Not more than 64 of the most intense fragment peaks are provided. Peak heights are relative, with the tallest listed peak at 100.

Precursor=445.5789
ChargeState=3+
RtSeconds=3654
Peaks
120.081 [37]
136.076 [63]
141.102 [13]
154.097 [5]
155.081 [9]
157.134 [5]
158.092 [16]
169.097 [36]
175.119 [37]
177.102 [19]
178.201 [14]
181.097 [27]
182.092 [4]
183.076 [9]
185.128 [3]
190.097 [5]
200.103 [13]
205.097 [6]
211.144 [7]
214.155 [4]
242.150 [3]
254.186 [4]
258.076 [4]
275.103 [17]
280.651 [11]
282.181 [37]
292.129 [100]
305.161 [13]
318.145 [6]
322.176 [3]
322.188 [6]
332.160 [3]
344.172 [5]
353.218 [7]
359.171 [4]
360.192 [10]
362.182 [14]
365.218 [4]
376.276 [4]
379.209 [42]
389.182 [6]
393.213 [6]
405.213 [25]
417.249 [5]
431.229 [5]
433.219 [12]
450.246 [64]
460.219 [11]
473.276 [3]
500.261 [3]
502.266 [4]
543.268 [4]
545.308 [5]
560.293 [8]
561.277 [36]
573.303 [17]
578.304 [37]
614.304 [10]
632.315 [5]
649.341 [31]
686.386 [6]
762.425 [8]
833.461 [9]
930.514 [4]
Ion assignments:
175.119: y1
322.188: y2
379.209: y3
450.246: y4
578.304: y5
649.341: y6
762.425: y7
833.461: y8
930.514: y9
292.129: b2
405.213: b3
502.266: b4
573.303: b5
686.386: b6
158.092: y1-NH3
305.161: y2-NH3
362.182: y3-NH3
433.219: y4-NH3
561.277: y5-NH3
632.315: y6-NH3
275.103: b2-NH3
545.308: a5
141.102: int(PA-CO)
157.134: int(AL-CO)
169.097: int(PA)
177.102: int(GF-CO)
185.128: int(AL)
200.103: int(AQ)
205.097: int(GF)
211.144: int(IP)
214.155: int(QI-CO)
242.150: int(QI)
282.181: int(IPA)
353.218: int(PALA)
120.081: imm(F)
136.076: imm(Y)
Likeliest peptide: YQIPALAQAGFR (prob. 99%)
Chemical formula: C62H95N17O16
Monoisotopic mass: 1333.7143 Da
Precursor error: +0.4 ppm
Matched intensity: 80%
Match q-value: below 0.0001
Protein match: Bifunctional epoxide hydrolase 2 (Ephx2, P34914)
Protein positions: 274-285
Taxon: Mus musculus
Observed mass: 1333.715 Da
Order not shown by the fragments: Y1-Q2

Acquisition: Material from Mus musculus was analysed. Experimental condition: run type: fraction series; material: liver; genotype: Hlcs floxed; time: 24 h fasted; tmt mix: eGFP-injected control and iCre-injected Hlcs liver knockout; fraction: 14. Protease used: trypsin. Note that the data were acquired on Orbitrap Fusion Lumos with HCD fragmentation.